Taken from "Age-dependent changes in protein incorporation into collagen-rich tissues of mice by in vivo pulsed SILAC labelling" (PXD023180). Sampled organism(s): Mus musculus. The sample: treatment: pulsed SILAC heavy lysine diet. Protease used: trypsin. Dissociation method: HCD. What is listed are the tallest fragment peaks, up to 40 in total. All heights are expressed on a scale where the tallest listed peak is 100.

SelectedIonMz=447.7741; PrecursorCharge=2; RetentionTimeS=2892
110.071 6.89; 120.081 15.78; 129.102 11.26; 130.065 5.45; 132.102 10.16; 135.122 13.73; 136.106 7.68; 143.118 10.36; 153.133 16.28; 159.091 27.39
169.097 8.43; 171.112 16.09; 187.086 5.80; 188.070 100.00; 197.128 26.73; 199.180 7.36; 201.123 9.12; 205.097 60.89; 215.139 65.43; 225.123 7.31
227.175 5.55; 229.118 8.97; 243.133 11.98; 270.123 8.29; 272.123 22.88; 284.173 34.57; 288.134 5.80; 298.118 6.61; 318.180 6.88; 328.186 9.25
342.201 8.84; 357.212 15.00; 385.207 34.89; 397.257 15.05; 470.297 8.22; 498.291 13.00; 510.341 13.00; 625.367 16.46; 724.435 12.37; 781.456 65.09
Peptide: IGVDLIMK[+6.0201]
Estimated probability: 99%
Runners-up: none
Modifications: a heavy SILAC label on K8
Formula: C34[13C]6H73N9O11S
Bonds covered: 7 of 7
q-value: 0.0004
From protein: Eukaryotic translation initiation factor 3 subunit F (Eif3f, Q9DCH4)
Protein positions: 251-258
Organism: Mus musculus
Observed mass: 893.534 Da
Annotated peaks:
135.122,y1-H2O
136.106,y1-NH3
143.118,a2
153.133,y1
171.112,b2
272.123,int(GVD)
284.173,y2
328.186,int(VDL)
342.201,int(DLI)
357.212,a4
385.207,b4
397.257,y3
470.297,a5
498.291,b5
510.341,y4
625.367,y5
724.435,y6
781.456,y7